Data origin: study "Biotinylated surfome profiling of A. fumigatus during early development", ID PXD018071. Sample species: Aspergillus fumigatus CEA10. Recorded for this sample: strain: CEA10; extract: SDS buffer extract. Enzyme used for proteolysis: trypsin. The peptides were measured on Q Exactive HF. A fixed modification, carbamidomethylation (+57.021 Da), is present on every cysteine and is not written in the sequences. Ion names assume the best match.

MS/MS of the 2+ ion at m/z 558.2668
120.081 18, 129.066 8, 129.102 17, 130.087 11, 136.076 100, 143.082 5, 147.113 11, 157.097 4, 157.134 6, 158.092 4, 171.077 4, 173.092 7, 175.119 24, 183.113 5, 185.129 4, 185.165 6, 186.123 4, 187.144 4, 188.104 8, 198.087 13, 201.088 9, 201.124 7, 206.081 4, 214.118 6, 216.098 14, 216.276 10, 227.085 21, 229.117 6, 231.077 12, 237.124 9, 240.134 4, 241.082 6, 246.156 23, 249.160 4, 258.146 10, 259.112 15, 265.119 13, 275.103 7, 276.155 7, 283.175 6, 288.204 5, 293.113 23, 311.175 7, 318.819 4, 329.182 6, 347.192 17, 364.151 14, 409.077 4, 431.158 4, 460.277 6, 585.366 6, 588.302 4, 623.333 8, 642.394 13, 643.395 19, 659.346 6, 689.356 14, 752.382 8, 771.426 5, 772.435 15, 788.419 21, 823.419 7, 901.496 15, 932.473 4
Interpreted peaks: 147.113 (y1 +K) | 276.155 (y2 +E) | 347.192 (y3 +A) | 460.277 (y4 +L) | 623.333 (y5 +Y) | 752.382 (y6 +E) | 823.419 (y7 +A) | 293.113 (b2 +(+27.99)-TY) | 364.151 (b3 +A) | 129.102 (y1-H2O) | 130.087 (y1-NH3) | 258.146 (y2-H2O) | 329.182 (y3-H2O) | 275.103 (b2-H2O) | 265.119 (a2) | 136.076 (imm. Y)
Assignment: (+27.99)-TYAEYLAEK - 85%
Precursor error: +0.7 ppm | Intensity explained: 39% | Cleavages seen: 7 of 8 | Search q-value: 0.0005 | Protein: Hyaluronan/mRNA-binding protein domain-containing protein (KXV57_006354, A0A229WMU7) | Position in protein: 175-183 | Taxon: Aspergillus fumigatus | Order not fixed by the main ion series: T1-Y2